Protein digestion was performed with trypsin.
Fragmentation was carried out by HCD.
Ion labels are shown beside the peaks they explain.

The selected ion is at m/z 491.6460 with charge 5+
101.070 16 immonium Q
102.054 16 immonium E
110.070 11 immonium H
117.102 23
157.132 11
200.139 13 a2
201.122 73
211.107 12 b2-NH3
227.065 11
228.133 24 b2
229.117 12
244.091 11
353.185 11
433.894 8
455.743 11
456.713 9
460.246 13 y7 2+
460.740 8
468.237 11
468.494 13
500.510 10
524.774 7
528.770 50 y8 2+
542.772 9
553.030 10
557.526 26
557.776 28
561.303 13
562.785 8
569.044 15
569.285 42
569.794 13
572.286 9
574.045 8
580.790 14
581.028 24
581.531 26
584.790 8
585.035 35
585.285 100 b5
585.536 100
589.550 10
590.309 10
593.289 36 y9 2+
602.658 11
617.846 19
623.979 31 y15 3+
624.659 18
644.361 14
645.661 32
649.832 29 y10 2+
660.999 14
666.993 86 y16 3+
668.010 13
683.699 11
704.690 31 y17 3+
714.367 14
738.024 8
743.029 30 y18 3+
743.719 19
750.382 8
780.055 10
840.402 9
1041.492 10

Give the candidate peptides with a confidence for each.
VQDLETRNAELEHQLRAM(ox)ER
Match probability: 0.99

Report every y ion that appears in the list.
y7, y8, y9, y10, y15, y16, y17 and y18.

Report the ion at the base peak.
m/z 585.285, ion b5, the first 5 residues (VQDLE), charge 1+.

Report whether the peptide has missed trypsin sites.
Yes, 2; the enzyme did not cut after R7 and R16.